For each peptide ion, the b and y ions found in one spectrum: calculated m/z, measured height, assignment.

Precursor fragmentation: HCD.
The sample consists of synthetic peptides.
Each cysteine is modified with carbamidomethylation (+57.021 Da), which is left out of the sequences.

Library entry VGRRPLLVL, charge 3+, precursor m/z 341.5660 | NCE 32
792.520|15 b7
679.436|17 b6
566.352|3 b5
469.299|5 b4
446.298|10 b8 2+
396.764|88 b7 2+
340.222|100 b6 2+
313.198|3 b3
283.680|7 b5 2+
235.153|6 b4 2+
231.170|3 y2
157.097|1 b2
132.102|62 y1

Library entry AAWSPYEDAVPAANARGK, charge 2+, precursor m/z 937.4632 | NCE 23
1090.484|40 b10
784.442|100 y8
773.386|40 y15 2+
729.870|60 y14 2+

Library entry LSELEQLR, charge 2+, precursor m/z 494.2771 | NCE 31
874.463|100 y7
787.431|91 y6
545.304|48 y4
416.262|11 y3
394.219|7 y6 2+
288.203|19 y2
201.123|64 b2
175.119|29 y1

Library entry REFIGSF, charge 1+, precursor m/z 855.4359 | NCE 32
690.357|100 b6
603.325|33 b5
546.303|37 b4
433.219|55 b3
423.224|22 y4
310.140|20 y3
286.151|90 b2
253.118|14 y2
166.086|10 y1

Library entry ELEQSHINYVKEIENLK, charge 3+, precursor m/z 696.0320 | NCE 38
1249.679|18 y10
1135.636|14 y9
1114.516|14 b9
972.572|20 y8
951.453|18 b8
873.504|78 y7
793.930|14 y13 2+
750.414|10 y12 2+
745.409|72 y6
724.326|12 b6
616.366|63 y5
503.282|49 y4
374.240|55 y3
260.197|39 y2
243.134|67 b2
147.113|100 y1

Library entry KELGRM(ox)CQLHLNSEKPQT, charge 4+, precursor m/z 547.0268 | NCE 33
916.473|13 y8
856.914|17 b14 2+
803.389|47 y7
792.393|10 b13 2+
691.855|10 b11 2+
689.346|40 y6
686.335|77 y17 3+
646.661|10 b16 3+
643.321|47 y16 3+
635.313|50 b10 2+
614.310|7 b15 3+
605.626|13 y15 3+
602.314|10 y5
571.612|13 b14 3+
566.784|30 b9 2+
528.598|3 b13 3+
527.270|100 y9 2+
510.242|23 b8 2+
499.587|17 b12 3+
473.272|20 y4
458.740|3 y8 2+
423.878|13 b10 3+
345.177|97 y3
258.145|10 b2
248.124|10 y2
120.066|63 y1

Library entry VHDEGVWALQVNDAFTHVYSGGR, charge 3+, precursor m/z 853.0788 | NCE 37
1663.819|8 y15
1550.735|9 y14
1422.676|27 y13
1323.608|50 y12
1209.565|21 y11
1094.538|54 y10
1023.501|35 y9
1007.495|17 b9
894.410|49 b8
876.432|55 y8
832.413|8 y15 2+
823.373|25 b7
775.385|44 y7
638.326|62 y6
637.294|45 b6
547.773|7 y10 2+
539.257|80 y5
538.226|34 b5
512.254|8 y9 2+
481.204|11 b4
447.709|9 b8 2+
438.720|6 y8 2+
388.196|9 y7 2+
376.194|22 y4
352.162|35 b3
289.162|13 y3
237.135|100 b2
175.119|19 y1

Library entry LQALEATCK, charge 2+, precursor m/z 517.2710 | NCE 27
920.451|5 y8
792.392|100 y7
721.355|22 y6
608.271|22 y5
555.314|1 b5
479.228|15 y4
460.729|6 y8 2+
426.271|3 b4
408.191|9 y3
313.187|22 b3
307.143|9 y2
242.150|53 b2
147.113|2 y1

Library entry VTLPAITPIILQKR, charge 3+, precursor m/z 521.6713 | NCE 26
1152.746|1 y10
1081.709|2 y9
968.625|8 y8
867.577|19 y7
732.469|5 y13 2+
681.945|18 y12 2+
657.441|2 y5
625.403|100 y11 2+
576.877|7 y10 2+
544.357|3 y4
541.358|6 y9 2+
484.816|5 y8 2+
434.292|4 y7 2+
431.272|1 y3
201.123|10 b2

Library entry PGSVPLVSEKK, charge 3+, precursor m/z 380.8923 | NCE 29
800.488|12 y7
703.435|9 y6
590.351|58 y5
551.319|18 b6
491.282|75 y4
438.235|39 b5
404.250|7 y3
400.747|9 y7 2+
341.182|100 b4
295.679|5 y5 2+
275.208|37 y2
246.145|5 y4 2+
242.114|16 b3
155.081|5 b2
147.113|8 y1